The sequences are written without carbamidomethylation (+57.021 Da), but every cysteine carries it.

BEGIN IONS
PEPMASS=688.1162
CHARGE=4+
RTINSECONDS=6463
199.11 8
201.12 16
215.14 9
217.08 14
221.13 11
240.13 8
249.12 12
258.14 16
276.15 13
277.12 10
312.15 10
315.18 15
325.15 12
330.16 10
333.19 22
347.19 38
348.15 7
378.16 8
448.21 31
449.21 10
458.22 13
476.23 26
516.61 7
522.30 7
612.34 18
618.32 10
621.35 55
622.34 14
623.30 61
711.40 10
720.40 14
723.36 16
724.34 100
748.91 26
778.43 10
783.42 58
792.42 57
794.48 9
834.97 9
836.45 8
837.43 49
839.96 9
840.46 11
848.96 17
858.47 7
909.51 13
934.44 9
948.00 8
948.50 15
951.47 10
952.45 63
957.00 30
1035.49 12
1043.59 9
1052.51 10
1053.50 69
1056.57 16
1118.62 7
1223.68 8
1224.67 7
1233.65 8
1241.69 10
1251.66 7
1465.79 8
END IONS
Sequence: GKFDGLAVRVPTPTGSLTDLTFQ[+0.9840]AEK
Match probability: 99%
Not ruled out: none in contention
Calculated monoisotopic mass: 2748.4334 Da | Precursor error: +0.8 ppm | Intensity explained: 84% | Bonds covered: 16 of 25 | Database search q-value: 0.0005 | Neutral mass: 2748.436 Da | Order not shown by the fragments: G1-F3, G5-L6, A7-V10, P11-T12, P13-T14, E25-K26
Labelled peaks: 276.15 is y2 | 347.19 is y3 | 476.23 is y4 | 623.30 is y5 | 312.15 is y5++ | 724.34 is y6 | 837.43 is y7 | 952.45 is y8 | 1053.50 is y9 | 333.19 is b3 | 448.21 is b4 | 618.32 is b6 | 1043.59 is b10 | 522.30 is b10++ | 1241.69 is b12 | 621.35 is b12++ | 720.40 is b14++ | 748.91 is b15++ | 792.42 is b16++ | 848.96 is b17++ | 957.00 is b19++ | 258.14 is y2-H2O | 330.16 is y3-NH3 | 458.22 is y4-H2O | 934.44 is y8-H2O | 1035.49 is y9-H2O | 315.18 is b3-H2O | 1223.68 is b12-H2O | 1224.67 is b12-NH3 | 612.34 is b12-H2O++ | 783.42 is b16-H2O++ | 839.96 is b17-H2O++ | 840.46 is b17-NH3++ | 948.00 is b19-H2O++ | 199.11 is int PT | 201.12 is int SL | 215.14 is int LT | 217.08 is int TD | 221.13 is int TF-CO | 249.12 is int TF | 277.12 is int FQ[+0.9840] | 348.15 is int FQ[+0.9840]A | 378.16 is int TFQ[+0.9840] | 948.50 is b19-H2O++ M+1

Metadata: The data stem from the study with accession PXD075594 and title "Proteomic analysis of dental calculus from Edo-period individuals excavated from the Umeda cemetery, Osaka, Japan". Calculus (<10 mg) decalcified with EDTA (Tryps-IN protocol); EDTA supernatant and washed pellet fractions digested with trypsin and Lys-C, C18 StageTip cleanup; LC-MS/MS on Orbitrap Q Exactive Plus. The sample: organism: Homo sapiens; material: dental calculus (archaeological). The proteins underwent trypsin digestion. Setup: Q Exactive Plus, HCD.